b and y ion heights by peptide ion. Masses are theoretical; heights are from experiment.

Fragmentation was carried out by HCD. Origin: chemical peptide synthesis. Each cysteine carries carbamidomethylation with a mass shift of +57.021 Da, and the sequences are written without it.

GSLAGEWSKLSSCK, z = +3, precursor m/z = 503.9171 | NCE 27
145.061,5 [b2];
147.113,7 [y1];
258.145,8 [b3];
307.143,2 [y2];
329.182,3 [b4];
394.175,2 [y3];
405.213,1 [y7 2+];
481.208,5 [y4];
498.253,29 [y8 2+];
562.774,4 [y9 2+];
591.285,63 [y10 2+];
594.292,6 [y5];
626.803,100 [y11 2+];
683.345,27 [y12 2+];
722.387,3 [y6];
809.419,6 [y7];
995.498,3 [y8]

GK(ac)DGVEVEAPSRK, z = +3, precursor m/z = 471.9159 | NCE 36
147.113,2 [y1];
228.134,27 [b2];
244.153,26 [y4 2+];
279.672,9 [y5 2+];
303.214,2 [y2];
343.161,16 [b3];
390.246,10 [y3];
393.727,5 [y7 2+];
400.183,4 [b4];
458.248,4 [y8 2+];
487.299,100 [y4];
499.251,9 [b5];
536.293,3 [y10 2+];
558.336,80 [y5];
593.807,4 [y11 2+];
628.294,13 [b6];
687.378,87 [y6];
727.362,5 [b7];
786.447,38 [y7];
915.489,29 [y8]

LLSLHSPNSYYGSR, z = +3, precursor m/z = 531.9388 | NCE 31
175.119,9 [y1];
227.175,29 [b2];
241.622,5 [y4 2+];
262.151,3 [y2];
314.207,3 [b3];
319.172,46 [y3];
323.153,2 [y5 2+];
472.217,7 [y8 2+];
475.259,3 [b9 2+];
482.236,100 [y4];
515.733,4 [y9 2+];
564.350,4 [b5];
584.263,56 [y10 2+];
640.805,6 [y11 2+];
645.299,26 [y5];
651.382,10 [b6];
684.321,64 [y12 2+];
732.331,36 [y6];
740.863,31 [y13 2+];
846.374,8 [y7];
862.478,4 [b8];
943.427,80 [y8];
949.510,8 [b9];
1030.459,60 [y9];
1112.573,3 [b10];
1167.518,7 [y10]

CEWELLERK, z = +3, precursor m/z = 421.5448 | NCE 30
147.113,23 [y1];
152.111,7 [y2 2+];
273.174,21 [y4 2+];
290.081,43 [b2];
303.214,25 [y2];
329.716,19 [y5 2+];
394.237,13 [y6 2+];
432.257,94 [y3];
476.160,30 [b3];
487.277,24 [y7 2+];
545.341,100 [y4];
551.798,5 [y8 2+];
605.202,34 [b4];
658.425,54 [y5];
718.286,2 [b5];
787.467,27 [y6]

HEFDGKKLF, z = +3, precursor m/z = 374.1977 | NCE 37
166.086,65 [y1];
267.109,100 [b2];
279.170,5 [y2];
296.694,13 [y5 2+];
407.265,17 [y3];
414.177,17 [b3];
529.204,24 [b4];
586.226,4 [b5];
592.382,3 [y5];
714.321,4 [b6]

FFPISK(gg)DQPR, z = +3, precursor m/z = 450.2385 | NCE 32
175.119,10 [y1];
272.172,24 [y2];
295.144,10 [b2];
392.197,2 [b3];
400.230,24 [y3];
422.717,9 [y6 2+];
479.259,3 [y7 2+];
515.257,18 [y4];
527.786,39 [y8 2+];
601.320,3 [y9 2+];
757.395,9 [y5];
844.427,100 [y6];
957.511,27 [y7]

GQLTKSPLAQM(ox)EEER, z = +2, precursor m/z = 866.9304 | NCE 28
175.119,7 [y1];
186.087,39 [b2];
299.171,26 [b3];
304.162,9 [y2];
400.219,40 [b4];
433.204,5 [y3];
528.314,15 [b5];
559.761,6 [y9 2+];
562.247,3 [y4];
603.277,2 [y10 2+];
615.346,52 [b6];
667.324,22 [y11 2+];
709.282,5 [y5];
717.848,28 [y12 2+];
774.390,26 [y13 2+];
825.483,4 [b8];
837.341,9 [y6];
896.520,6 [b9];
908.378,11 [y7];
1118.515,100 [y9];
1205.547,89 [y10];
1333.642,18 [y11];
1429.699,3 [b13];
1434.689,14 [y12];
1547.773,3 [y13]

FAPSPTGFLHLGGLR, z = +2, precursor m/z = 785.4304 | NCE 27
219.113,3 [b2];
402.246,3 [y4];
403.198,2 [b4];
515.330,2 [y5];
584.335,41 [y11 2+];
627.851,8 [y12 2+];
652.389,5 [y6];
676.378,100 [y13 2+];
711.896,9 [y14 2+];
765.473,3 [y7];
912.541,2 [y8];
969.563,3 [y9];
1070.611,2 [y10];
1167.663,15 [y11];
1254.695,5 [y12];
1351.748,6 [y13]

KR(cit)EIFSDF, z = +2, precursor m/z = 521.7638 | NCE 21
166.086,100 [y1];
281.113,56 [y2];
286.187,3 [b2];
338.195,6 [b5 2+];
368.145,26 [y3];
381.711,4 [b6 2+];
415.230,7 [b3];
439.224,21 [b7 2+];
515.214,20 [y4];
528.314,30 [b4];
628.298,4 [y5];
675.382,40 [b5];
757.340,2 [y6];
762.414,34 [b6];
877.441,97 [b7]

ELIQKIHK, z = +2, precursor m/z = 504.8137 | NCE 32
147.113,49 [y1];
243.134,78 [b2];
284.172,80 [y2];
356.218,8 [b3];
383.750,45 [y6 2+];
397.256,43 [y3];
431.761,11 [b7 2+];
440.292,29 [y7 2+];
484.277,5 [b4];
525.351,51 [y4];
653.409,76 [y5];
725.456,23 [b6];
766.493,100 [y6];
862.515,26 [b7];
879.577,4 [y7]

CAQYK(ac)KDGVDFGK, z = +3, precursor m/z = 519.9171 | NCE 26
147.113,8 [y1];
204.134,11 [y2];
232.075,37 [b2];
351.203,46 [y3];
360.134,23 [b3];
433.224,26 [y8 2+];
466.230,18 [y4];
468.716,10 [b7 2+];
497.227,5 [b8 2+];
518.277,43 [y9 2+];
523.197,11 [b4];
565.298,5 [y5];
599.809,86 [y10 2+];
604.274,21 [b10 2+];
622.320,26 [y6];
663.838,100 [y11 2+];
693.302,10 [b5];
699.357,55 [y12 2+];
706.319,3 [b12 2+];
737.346,33 [y7];
865.441,13 [y8];
993.446,2 [b8];
1035.547,4 [y9];
1198.610,2 [y10]

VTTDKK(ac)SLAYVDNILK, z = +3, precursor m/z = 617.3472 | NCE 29
147.113,13 [y1];
187.144,5 [y3 2+];
201.123,41 [b2];
260.197,13 [y2];
351.213,3 [y6 2+];
358.203,2 [b6 2+];
373.281,3 [y3];
401.719,7 [b7 2+];
417.198,1 [b4];
432.745,11 [y7 2+];
458.261,7 [b8 2+];
487.324,18 [y4];
493.779,7 [b9 2+];
545.293,1 [b5];
575.311,3 [b10 2+];
602.351,50 [y5];
701.419,76 [y6];
715.398,15 [b6];
717.422,13 [y12 2+];
739.380,1 [b13 2+];
774.935,13 [y13 2+];
795.922,1 [b14 2+];
802.430,26 [b7];
825.459,74 [y14 2+];
864.483,100 [y7];
875.983,56 [y15 2+];
915.515,14 [b8];
935.520,66 [y8];
986.552,22 [b9];
1048.604,9 [y9];
1135.636,21 [y10];
1149.615,5 [b10];
1305.741,9 [y11]